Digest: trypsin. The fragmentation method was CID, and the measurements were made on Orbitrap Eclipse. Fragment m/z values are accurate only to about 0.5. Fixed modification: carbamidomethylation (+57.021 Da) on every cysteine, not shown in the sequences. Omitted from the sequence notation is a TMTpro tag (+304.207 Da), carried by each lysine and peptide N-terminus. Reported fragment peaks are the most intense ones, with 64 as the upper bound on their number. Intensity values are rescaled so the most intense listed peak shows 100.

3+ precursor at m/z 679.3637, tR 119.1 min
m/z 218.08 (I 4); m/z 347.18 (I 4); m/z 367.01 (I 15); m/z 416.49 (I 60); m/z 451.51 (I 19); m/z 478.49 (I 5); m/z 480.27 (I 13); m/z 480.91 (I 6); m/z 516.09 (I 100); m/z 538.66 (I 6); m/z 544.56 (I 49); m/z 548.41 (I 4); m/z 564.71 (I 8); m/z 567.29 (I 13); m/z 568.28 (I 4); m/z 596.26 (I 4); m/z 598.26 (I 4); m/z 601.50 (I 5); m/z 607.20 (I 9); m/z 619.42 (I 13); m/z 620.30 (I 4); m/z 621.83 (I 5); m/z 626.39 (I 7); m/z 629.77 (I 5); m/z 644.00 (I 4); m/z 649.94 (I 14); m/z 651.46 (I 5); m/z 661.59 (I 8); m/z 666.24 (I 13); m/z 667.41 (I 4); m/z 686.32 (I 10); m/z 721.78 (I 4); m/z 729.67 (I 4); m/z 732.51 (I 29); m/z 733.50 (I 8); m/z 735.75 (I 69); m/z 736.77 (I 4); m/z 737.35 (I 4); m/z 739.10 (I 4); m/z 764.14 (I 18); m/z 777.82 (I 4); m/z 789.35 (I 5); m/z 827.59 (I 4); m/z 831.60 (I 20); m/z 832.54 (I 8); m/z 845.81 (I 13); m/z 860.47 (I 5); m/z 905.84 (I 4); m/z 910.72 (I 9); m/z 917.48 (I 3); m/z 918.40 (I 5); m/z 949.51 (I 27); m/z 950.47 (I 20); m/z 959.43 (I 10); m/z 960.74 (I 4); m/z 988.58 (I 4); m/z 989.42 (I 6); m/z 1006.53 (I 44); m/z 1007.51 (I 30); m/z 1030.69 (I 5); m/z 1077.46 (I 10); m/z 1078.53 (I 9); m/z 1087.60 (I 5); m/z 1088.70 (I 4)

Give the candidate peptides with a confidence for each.
AGSVLVQAGPWVGYEQA
Chance of being right: 99%

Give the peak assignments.
y2 = 218.08 | y3 = 347.18 | y5 = 567.29 | y6 = 666.24 | y8 = 949.51 | y9 = 1006.53 | y10 = 1077.46 | b4 = 619.42 | b5 = 732.51 | b5²⁺ = 367.01 | b6 = 831.60 | b6²⁺ = 416.49 | b8 = 1030.69 | b8²⁺ = 516.09 | b9 = 1087.60 | b9²⁺ = 544.56 | b11²⁺ = 686.32 | b12²⁺ = 735.75 | b13²⁺ = 764.14 | b14²⁺ = 845.81 | b4-H2O = 601.50 | y5 iso1 = 568.28 | b4 iso1 = 620.30 | y6 iso1 = 667.41 | b5 iso1 = 733.50 | b6 iso1 = 832.54 | y8 iso1 = 950.47 | y9 iso1 = 1007.51 | b9 iso1 = 1088.70

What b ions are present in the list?
b4, b5, b6, b8, b9, b11, b12, b13 and b14.